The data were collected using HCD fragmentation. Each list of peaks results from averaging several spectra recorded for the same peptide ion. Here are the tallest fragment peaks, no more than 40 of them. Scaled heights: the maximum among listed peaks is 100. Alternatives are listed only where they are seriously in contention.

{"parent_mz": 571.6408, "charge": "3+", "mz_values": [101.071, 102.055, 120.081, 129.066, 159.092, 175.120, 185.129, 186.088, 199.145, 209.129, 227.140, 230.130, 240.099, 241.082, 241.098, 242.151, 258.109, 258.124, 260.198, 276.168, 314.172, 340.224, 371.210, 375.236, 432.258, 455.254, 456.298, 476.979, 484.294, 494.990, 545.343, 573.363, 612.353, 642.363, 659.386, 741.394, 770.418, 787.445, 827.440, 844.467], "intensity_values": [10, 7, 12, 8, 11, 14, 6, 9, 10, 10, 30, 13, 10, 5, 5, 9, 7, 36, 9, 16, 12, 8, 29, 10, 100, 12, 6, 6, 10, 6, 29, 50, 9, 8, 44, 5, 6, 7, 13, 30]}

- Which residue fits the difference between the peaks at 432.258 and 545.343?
  Observed 113.085, residue mass 113.084, matched to leucine or isoleucine (L/I).

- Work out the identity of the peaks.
  175.120 (y1); 276.168 (y2); 375.236 (y3); 432.258 (y4); 545.343 (y5); 659.386 (y6); 787.445 (y7); 844.467 (y8); 258.124 (b2); 371.210 (b3); 484.294 (b4); 612.353 (b5); 741.394 (b6); 642.363 (y6-NH3); 770.418 (y7-NH3); 827.440 (y8-NH3); 230.130 (a2); 456.298 (a4); 185.129 (int. AL); 186.088 (int. QG); 240.099 (int. QE-H2O); 242.151 (int. LQ); 258.109 (int. QE); 101.071 (immonium Q); 102.055 (immonium E); 159.092 (immonium W)

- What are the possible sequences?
  WALLQEQGQNLGVTR
Confidence: firm

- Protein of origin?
  Keratin, type II cytoskeletal 79 (KRT79, Q5XKE5), residues 174 to 188.

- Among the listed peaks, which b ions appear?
  b2, b3, b4, b5 and b6.

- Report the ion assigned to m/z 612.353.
  The peak at m/z 612.353 belongs to b5, i.e. the first 5 residues (WALLQ), charge 1+.

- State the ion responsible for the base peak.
  The peak at m/z 432.258 comes from y4, that is, the last 4 residues (GVTR), charge 1+.